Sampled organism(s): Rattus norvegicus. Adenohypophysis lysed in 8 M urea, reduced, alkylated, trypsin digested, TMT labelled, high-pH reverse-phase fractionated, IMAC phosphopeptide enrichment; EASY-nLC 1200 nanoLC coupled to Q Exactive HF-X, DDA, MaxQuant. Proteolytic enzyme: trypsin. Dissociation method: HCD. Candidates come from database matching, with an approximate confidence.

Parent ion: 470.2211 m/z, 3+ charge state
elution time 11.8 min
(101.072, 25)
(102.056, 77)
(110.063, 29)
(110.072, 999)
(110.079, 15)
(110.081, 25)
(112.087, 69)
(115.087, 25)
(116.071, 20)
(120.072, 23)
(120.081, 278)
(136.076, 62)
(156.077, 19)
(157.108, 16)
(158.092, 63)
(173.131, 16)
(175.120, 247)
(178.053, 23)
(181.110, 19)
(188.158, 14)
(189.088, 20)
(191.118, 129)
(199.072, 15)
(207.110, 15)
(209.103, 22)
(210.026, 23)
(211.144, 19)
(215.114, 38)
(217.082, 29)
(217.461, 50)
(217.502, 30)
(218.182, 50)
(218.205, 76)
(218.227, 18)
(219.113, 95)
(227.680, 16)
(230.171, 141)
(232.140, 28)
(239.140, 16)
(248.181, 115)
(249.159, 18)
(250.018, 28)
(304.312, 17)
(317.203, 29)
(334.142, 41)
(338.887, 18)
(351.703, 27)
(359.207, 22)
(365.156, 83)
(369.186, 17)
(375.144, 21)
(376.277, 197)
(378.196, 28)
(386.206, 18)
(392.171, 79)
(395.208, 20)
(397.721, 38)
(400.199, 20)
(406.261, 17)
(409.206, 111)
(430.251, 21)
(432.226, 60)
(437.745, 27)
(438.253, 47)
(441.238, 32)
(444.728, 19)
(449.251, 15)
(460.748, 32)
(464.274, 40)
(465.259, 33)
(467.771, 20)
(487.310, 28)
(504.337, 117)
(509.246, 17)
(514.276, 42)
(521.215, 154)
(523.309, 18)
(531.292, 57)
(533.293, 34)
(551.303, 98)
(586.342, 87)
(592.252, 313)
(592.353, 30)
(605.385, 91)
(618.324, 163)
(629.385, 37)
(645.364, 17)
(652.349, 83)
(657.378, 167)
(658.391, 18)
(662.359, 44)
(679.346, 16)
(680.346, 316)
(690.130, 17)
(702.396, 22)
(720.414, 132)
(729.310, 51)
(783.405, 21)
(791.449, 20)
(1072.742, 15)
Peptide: (+229.16)-SFSEHAEC(+57.02)GR
Estimated confidence: 99%
Backbone bonds with an ion: 9 of 9; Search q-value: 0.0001; Observed mass: 1407.641 Da
Fragment matches: y1 (175.120) | y2 (232.140) | y3 (392.171) | y4 (521.215) | y5 (592.252) | y6 (729.310) | y6++ (365.156) | b1 (317.203) | b2 (464.274) | b3 (551.303) | b4 (680.346) | b5++ (409.206) | b6++ (444.728) | b7++ (509.246) | y1-H2O (157.108) | y1-NH3 (158.092) | y2-NH3 (215.114) | y3-NH3 (375.144) | b3-H2O (533.293) | b5-H2O++ (400.199) | a3 (523.309) | a4 (652.349) | int HA-CO (181.110) | int SE-CO (189.088) | int SE-H2O (199.072) | int HA (209.103) | int SE (217.082) | immonium E (102.056) | immonium H (110.072) | immonium R-NH3 (112.087) | immonium F (120.081) | tag ion (230.171)